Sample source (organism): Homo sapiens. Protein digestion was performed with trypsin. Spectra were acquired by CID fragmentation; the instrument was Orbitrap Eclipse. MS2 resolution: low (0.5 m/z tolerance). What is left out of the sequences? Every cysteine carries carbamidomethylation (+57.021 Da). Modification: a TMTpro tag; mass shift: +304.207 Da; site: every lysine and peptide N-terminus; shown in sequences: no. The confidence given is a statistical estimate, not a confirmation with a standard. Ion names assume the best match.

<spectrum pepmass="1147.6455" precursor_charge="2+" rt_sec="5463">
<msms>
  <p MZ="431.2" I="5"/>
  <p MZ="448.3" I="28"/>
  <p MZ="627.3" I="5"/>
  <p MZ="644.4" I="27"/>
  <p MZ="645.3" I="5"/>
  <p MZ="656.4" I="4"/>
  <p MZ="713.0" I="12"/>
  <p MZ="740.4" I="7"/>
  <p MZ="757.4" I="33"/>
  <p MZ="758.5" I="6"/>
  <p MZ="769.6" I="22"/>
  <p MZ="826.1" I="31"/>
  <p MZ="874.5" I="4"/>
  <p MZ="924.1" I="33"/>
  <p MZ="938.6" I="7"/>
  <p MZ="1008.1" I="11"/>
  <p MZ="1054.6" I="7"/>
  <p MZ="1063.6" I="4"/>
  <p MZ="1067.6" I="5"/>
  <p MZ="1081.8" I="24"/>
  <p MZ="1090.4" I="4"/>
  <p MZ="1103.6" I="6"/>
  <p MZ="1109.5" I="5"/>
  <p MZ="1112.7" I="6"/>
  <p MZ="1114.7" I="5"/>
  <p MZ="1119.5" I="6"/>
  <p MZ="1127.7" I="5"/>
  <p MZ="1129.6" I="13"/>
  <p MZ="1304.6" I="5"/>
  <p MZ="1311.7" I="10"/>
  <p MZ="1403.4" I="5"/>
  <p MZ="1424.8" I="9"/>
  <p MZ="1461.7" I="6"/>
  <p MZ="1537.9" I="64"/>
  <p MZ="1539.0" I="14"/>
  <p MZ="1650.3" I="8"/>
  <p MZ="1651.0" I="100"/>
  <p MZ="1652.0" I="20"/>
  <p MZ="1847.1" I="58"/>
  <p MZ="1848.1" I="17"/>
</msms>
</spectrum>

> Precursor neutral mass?
Evaluating 2 × (m/z − 1.00728) gives 2293.276 Da.

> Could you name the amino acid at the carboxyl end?
Asparagine (N)

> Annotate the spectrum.
448.3 (y4), 644.4 (y6), 757.4 (y7), 938.6 (b6), 1311.7 (b10), 656.4 (b10^2+), 1424.8 (b11), 713.0 (b11^2+), 1537.9 (b12), 769.6 (b12^2+), 1651.0 (b13), 826.1 (b13^2+), 874.5 (b14^2+), 1847.1 (b15), 924.1 (b15^2+), 1008.1 (b17^2+), 431.2 (y4-NH3), 627.3 (y6-NH3), 740.4 (y7-NH3), 1081.8 (a8 or b18^2+), 645.3 (y6 isotope), 758.5 (y7 isotope), 1539.0 (b12 isotope), 1652.0 (b13 isotope), 1848.1 (b15 isotope)

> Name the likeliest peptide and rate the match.
HIAQLAGNSDLILPVPAFN (prob. 0.99)

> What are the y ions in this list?
y4, y6 and y7.